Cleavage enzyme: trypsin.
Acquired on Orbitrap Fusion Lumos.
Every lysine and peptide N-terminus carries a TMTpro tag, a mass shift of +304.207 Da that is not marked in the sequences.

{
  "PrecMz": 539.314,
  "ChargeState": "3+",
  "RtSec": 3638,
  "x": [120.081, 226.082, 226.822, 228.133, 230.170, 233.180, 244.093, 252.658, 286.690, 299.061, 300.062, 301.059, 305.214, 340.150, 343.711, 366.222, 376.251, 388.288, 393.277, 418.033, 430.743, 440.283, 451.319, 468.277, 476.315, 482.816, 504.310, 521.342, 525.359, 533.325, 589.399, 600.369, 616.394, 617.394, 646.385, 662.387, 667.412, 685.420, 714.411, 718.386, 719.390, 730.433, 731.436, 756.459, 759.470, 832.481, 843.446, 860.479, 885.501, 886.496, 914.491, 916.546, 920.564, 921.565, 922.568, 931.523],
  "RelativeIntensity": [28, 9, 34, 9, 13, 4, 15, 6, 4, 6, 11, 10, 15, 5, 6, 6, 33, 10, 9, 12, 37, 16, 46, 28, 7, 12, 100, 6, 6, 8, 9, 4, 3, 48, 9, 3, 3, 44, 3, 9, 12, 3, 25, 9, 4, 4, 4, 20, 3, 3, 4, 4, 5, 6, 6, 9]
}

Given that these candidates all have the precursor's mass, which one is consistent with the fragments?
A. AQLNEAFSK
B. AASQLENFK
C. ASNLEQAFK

Choice A, AQLNEAFSK. b and y ions matched: 10 for A, 3 for B and 2 for C.

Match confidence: 99%
Peak assignments: 504.310 = b2+ | 617.394 = b3+ | 451.319 = y1+ | 685.420 = y3+ | 376.251 = b1+ | 120.081 = imm F | 731.436 = b4+ | 860.479 = b5+ | 244.093 = int NE | 305.214 = whole tag | 589.399 = a3+ | 756.459 = y4+ | 931.523 = b6+ | 226.082 = int NE-H2O | 228.133 = int LN | 476.315 = a2+ | 843.446 = b5-NH3+ | 914.491 = b6-NH3+ | 832.481 = a5+ | 600.369 = b3-NH3+ | 714.411 = b4-NH3+ | 667.412 = y3-H2O+ | 885.501 = y5+